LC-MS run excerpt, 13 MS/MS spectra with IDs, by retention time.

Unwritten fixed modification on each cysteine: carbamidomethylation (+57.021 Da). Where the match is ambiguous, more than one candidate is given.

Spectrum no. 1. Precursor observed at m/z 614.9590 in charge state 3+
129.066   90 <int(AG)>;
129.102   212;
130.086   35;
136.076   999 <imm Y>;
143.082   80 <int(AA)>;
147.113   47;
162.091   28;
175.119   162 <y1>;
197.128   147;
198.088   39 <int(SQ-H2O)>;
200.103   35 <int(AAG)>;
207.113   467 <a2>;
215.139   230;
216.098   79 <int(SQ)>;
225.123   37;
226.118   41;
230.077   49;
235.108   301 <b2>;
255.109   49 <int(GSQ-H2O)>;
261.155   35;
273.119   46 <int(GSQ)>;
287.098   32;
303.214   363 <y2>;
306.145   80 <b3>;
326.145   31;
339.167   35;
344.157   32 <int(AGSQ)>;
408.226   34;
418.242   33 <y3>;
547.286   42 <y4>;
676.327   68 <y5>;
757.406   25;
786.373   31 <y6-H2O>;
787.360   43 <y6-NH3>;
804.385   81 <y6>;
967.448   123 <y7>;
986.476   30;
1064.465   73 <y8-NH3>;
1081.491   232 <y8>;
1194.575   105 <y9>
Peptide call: YAAAGSQINYQEEDKR
Reliability: very strong, 99%
Molecular formula: C78H119N23O29 | From protein: VWFA domain-containing protein (TDE_2694, Q73J82) | Taxon: Treponema denticola | Neutral mass: 1841.855 Da | Stretches of unproven order: Y1-A2, A4-Q7

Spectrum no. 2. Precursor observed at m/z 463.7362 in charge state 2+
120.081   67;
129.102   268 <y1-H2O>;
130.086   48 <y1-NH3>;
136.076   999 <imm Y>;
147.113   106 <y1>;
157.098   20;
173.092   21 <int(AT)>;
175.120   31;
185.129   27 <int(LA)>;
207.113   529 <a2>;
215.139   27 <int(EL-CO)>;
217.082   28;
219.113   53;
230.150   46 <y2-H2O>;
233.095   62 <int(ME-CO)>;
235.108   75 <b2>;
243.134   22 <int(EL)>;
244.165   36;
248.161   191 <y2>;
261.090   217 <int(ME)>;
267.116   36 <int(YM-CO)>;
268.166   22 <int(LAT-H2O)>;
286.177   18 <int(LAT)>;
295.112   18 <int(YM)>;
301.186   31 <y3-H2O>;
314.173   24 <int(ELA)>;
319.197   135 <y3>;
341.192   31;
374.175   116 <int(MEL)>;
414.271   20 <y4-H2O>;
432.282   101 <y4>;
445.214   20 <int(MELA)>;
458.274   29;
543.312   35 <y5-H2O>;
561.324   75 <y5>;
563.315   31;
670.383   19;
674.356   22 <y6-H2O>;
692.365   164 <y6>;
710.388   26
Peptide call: AYMELATK
Reliability: very strong, 99%
Molecular formula: C41H67N9O13S | From protein: Treponemal membrane protein, putative (TDE_2433, Q73JI5) | Taxon: Treponema denticola | Neutral mass: 925.458 Da | Stretches of unproven order: A1-Y2

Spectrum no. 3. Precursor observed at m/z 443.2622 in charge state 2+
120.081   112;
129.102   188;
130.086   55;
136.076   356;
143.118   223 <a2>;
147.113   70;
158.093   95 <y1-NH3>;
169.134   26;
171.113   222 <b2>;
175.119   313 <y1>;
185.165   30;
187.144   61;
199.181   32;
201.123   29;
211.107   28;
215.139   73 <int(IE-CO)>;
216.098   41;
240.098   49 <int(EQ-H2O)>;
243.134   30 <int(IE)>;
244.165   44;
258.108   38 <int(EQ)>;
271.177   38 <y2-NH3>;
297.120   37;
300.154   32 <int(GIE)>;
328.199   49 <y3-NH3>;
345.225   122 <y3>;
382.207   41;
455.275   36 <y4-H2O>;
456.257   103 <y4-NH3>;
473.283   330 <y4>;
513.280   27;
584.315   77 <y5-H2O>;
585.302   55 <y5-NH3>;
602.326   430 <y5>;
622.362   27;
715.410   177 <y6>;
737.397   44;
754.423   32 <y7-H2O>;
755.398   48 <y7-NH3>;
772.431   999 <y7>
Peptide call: IGIEQGIR
Reliability: very strong, 99%
Molecular formula: C38H68N12O12 | From protein: Conserved domain protein (TDE_0948, Q73P51) | Taxon: Treponema denticola | Neutral mass: 884.510 Da | Stretches of unproven order: G6-I7

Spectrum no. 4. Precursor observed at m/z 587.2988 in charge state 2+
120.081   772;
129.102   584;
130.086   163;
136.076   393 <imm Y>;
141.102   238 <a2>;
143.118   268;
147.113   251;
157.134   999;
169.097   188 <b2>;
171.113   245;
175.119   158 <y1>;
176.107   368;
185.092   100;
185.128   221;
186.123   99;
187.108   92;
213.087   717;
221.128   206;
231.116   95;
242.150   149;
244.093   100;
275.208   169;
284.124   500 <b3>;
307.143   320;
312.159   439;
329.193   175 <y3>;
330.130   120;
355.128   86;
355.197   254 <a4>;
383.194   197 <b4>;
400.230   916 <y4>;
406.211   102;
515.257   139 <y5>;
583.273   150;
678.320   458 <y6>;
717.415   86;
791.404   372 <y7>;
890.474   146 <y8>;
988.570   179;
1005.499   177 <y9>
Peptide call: APDVIYDAPGR
Reliability: very strong, 99%
Molecular formula: C52H80N14O17 | From protein: Extracellular solute-binding lipoprotein, putative (TDE_1283, Q73N72) | Taxon: Treponema denticola | Neutral mass: 1172.583 Da | Stretches of unproven order: A1-P2, P9-G10

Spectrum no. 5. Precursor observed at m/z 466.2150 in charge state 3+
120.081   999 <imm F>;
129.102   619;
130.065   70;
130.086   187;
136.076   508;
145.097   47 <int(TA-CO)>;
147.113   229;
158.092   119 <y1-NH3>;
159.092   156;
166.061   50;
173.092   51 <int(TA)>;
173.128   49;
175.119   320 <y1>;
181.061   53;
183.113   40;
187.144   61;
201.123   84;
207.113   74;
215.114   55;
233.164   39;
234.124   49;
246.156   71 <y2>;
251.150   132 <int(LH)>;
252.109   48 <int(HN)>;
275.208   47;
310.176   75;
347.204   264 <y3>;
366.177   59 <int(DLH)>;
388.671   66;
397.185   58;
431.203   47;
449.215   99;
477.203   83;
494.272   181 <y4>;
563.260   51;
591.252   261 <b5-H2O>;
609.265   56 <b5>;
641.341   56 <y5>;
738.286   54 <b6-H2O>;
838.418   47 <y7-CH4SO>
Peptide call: EDLHNM(+15.99)FFTAR
Reliability: very strong, 99%
Molecular formula: C61H89N17O19S | From protein: DNA-directed RNA polymerase subunit beta (rpoB, Q73JJ7) | Taxon: Treponema denticola | Neutral mass: 1395.623 Da | Stretches of unproven order: E1-N5

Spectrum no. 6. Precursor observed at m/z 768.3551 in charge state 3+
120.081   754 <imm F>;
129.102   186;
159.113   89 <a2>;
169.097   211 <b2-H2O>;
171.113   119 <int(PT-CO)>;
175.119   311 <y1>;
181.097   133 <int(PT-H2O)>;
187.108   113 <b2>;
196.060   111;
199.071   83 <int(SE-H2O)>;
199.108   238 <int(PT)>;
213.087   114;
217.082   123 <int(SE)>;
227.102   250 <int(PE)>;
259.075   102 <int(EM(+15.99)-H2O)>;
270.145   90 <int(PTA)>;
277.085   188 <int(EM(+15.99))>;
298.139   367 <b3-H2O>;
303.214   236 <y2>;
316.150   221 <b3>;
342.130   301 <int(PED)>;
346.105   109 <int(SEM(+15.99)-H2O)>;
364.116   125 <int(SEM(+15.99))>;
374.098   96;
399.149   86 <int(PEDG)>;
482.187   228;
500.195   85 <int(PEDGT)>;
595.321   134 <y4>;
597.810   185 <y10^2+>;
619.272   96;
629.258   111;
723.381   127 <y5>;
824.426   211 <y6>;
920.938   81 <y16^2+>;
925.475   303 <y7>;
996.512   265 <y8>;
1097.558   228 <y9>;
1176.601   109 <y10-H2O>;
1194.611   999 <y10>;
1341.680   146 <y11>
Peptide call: VSEM(+15.99)PEDGTFPTATTQYEKR
Reliability: very strong, 99%
Molecular formula: C98H151N25O37S | From protein: Pyruvate ferredoxin/flavodoxin oxidoreductase family protein (TDE_0665, Q73PY0) | Taxon: Treponema denticola | Neutral mass: 2302.043 Da | Stretches of unproven order: V1-S2, P5-T9, Y17-E18

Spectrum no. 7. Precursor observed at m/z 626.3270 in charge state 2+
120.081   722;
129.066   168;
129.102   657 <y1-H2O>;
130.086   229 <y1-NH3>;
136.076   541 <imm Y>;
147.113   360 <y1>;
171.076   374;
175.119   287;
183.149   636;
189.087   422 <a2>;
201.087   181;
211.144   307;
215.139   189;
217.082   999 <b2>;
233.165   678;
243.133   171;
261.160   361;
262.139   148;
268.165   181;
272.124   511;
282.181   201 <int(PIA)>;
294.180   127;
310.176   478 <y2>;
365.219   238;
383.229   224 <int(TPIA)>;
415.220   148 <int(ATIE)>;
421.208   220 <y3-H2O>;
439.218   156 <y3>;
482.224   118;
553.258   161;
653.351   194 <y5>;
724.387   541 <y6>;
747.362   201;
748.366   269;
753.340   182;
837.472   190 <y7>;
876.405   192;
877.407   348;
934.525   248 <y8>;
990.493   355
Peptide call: TDTPIATIEYK
Reliability: very strong, 99%
Molecular formula: C56H90N12O20 | From protein: FecR protein domain-containing protein (TDE_1985, Q73L80) | Taxon: Treponema denticola | Neutral mass: 1250.639 Da | Stretches of unproven order: T1-D2, T7-I8

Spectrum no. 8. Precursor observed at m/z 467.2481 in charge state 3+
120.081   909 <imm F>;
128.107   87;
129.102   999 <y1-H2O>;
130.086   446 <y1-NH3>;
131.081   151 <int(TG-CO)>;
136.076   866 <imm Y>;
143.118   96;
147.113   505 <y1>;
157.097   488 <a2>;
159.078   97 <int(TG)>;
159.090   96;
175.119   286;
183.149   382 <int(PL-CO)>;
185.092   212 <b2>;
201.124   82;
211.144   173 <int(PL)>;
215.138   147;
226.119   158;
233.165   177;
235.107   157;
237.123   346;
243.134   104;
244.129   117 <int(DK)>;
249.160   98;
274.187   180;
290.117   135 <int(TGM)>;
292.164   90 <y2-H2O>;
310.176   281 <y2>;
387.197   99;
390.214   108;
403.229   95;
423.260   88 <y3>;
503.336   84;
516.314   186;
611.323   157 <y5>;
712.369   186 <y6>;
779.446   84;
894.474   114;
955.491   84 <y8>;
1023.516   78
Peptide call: SPLFDKTGMLYK
Reliability: very strong, 99%
Molecular formula: C65H102N14O18S | From protein: Histidine kinase/HSP90-like ATPase domain-containing protein (TDE_1121, Q73NN1) | Taxon: Treponema denticola | Neutral mass: 1398.722 Da | Stretches of unproven order: S1-P2, L3-F4, D5-K6, G8-M9

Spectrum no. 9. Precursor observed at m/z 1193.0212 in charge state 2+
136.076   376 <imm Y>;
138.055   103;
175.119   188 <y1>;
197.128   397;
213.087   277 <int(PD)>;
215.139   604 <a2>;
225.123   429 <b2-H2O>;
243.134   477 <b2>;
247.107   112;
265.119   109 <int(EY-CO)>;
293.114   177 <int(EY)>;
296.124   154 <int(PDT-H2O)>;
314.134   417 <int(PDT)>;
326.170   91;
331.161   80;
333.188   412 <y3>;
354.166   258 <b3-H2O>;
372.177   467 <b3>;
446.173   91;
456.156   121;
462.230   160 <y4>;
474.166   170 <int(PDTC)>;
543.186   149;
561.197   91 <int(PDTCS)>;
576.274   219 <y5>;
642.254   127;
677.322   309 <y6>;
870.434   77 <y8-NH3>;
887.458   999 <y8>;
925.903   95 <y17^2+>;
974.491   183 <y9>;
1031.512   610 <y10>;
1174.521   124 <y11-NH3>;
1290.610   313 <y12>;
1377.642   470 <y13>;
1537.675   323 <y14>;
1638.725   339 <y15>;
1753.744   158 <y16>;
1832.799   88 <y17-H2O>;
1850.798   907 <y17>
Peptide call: EIEYPDTCSVCGSPLTNEGTR
Reliability: very strong, 99%
Molecular formula: C97H153N27O39S2 | From protein: DNA ligase (ligA, Q73MH0) | Taxon: Treponema denticola | Neutral mass: 2384.028 Da | Stretches of unproven order: E1-I2, V10-C11, P14-L15, G19-T20

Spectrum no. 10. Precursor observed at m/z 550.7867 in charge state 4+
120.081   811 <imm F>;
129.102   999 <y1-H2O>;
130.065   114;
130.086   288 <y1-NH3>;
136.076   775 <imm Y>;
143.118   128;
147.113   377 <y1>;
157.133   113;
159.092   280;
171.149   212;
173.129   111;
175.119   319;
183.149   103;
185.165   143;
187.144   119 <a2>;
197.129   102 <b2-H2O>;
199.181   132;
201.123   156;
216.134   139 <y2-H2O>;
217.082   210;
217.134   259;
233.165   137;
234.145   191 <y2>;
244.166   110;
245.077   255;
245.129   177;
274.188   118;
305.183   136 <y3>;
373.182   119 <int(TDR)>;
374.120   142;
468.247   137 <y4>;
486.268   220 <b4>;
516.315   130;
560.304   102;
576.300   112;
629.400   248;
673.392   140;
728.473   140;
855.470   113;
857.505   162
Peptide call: LTDRIPGSKPFYEDLYASK
Reliability: strong, 90%
Molecular formula: C101H154N24O31 | From protein: FecR protein domain-containing protein (TDE_1985, Q73L80) | Taxon: Treponema denticola | Neutral mass: 2199.118 Da | Stretches of unproven order: L1-R4, I5-L15

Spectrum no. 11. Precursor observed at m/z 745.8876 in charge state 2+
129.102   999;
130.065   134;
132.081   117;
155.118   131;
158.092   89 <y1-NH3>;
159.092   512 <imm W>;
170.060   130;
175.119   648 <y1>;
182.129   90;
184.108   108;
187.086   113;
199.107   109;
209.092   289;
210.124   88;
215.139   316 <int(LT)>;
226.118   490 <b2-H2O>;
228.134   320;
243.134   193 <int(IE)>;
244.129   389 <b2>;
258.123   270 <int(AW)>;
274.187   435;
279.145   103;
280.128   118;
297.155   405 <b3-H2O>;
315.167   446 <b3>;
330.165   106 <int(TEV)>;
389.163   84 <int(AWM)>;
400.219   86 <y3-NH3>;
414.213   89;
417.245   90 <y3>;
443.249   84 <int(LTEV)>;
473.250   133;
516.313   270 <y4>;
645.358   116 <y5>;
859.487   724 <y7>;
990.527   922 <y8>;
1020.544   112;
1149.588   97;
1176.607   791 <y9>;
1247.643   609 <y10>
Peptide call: DKAWMLTEVIER
Reliability: very strong, 99%
Molecular formula: C66H107N17O20S | From protein: Small ribosomal subunit protein uS17 (rpsQ, Q73PM3) | Taxon: Treponema denticola | Neutral mass: 1489.761 Da | Stretches of unproven order: D1-K2, L6-T7, I10-E11

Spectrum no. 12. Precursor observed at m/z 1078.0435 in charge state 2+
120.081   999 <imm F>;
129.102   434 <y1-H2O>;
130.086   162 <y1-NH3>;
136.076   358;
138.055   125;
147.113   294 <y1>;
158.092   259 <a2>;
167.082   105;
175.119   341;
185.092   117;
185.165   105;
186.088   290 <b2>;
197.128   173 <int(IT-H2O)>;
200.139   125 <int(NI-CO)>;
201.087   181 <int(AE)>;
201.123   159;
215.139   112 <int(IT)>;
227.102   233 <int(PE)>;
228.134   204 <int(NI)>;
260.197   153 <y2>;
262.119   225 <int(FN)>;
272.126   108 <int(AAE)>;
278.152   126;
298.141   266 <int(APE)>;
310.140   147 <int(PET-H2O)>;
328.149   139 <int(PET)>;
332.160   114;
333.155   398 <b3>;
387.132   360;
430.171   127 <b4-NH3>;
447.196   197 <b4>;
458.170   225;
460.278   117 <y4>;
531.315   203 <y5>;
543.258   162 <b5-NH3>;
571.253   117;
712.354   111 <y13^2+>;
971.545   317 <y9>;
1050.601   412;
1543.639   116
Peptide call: NAFNITAM(+15.99)SFAPETIAAEIK
Reliability: strong, 90%
Molecular formula: C96H151N23O31S | From protein: NAD-dependent epimerase/dehydratase domain-containing protein (TDE_2401, Q73JL7) | Taxon: Treponema denticola | Neutral mass: 2154.072 Da | Stretches of unproven order: N1-A2, I5-A7, M8-A11, P12-I15, A17-E18

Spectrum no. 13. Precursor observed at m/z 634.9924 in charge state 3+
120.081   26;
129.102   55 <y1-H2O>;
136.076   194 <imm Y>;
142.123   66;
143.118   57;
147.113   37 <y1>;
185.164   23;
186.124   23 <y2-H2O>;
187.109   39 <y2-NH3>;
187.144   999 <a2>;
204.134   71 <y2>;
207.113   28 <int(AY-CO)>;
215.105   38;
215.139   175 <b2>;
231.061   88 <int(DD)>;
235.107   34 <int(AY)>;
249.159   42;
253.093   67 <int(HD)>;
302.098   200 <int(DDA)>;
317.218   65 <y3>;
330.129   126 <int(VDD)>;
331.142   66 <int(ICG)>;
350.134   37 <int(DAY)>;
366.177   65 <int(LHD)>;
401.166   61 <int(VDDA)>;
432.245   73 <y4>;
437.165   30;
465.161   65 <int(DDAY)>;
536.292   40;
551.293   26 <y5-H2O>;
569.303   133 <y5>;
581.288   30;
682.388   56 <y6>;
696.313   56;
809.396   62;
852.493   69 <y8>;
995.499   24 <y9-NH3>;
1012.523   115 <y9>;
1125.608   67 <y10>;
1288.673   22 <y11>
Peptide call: TIVDDAYICGLLHDLGK
Reliability: very strong, 99%
Molecular formula: C84H135N21O27S | From protein: HD domain protein (TDE_2279, Q73KD9) | Taxon: Treponema denticola | Neutral mass: 1901.955 Da | Stretches of unproven order: T1-I2, V3-A6, G10-L11

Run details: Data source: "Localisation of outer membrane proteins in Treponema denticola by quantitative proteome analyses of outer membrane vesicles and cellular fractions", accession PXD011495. The sample derives from Treponema denticola ATCC 35405. Peptides were generated by digestion with trypsin. Tandem mass spectra were obtained on Q Exactive.